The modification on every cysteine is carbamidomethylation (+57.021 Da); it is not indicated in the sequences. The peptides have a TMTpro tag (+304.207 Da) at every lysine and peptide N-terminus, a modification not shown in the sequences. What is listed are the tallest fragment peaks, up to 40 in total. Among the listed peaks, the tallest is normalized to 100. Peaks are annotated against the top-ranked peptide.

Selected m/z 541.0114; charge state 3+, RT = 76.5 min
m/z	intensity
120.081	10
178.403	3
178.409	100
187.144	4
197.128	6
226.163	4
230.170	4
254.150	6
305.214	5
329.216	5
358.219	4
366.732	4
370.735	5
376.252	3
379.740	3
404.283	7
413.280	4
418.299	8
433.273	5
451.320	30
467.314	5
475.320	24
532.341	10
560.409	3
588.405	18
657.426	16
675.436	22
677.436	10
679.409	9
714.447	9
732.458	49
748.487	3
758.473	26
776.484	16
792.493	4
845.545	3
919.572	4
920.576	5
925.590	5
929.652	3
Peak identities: 451.320 [y(1) +K]; 226.163 [y(1)++]; 732.458 [y(4) +GE(-h2o)L]; 366.732 [y(4)++]; 845.545 [y(5) +L]; 418.299 [b(1) +L]; 475.320 [b(2) +G]; 588.405 [b(3) +L]; 675.436 [b(4) +S]; 776.484 [b(5) +T]; 329.216 [y(3)-H2O++]; 714.447 [y(4)-H2O]; 358.219 [y(4)-NH3++]; 657.426 [b(4)-H2O]; 758.473 [b(5)-H2O]; 560.409 [a(3)]; 748.487 [a(5)]; 305.214 [tag ion]
First choice: LGLSTLGE(-h2o)LK
Posterior probability: 0.65
Could also be: something else (0.35)
Observed mass: 1620.012 Da

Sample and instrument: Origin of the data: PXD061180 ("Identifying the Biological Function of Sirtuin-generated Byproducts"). Organism(s): Homo sapiens. Digest: trypsin. Mass spectrometer Orbitrap Fusion Lumos, fragmentation HCD.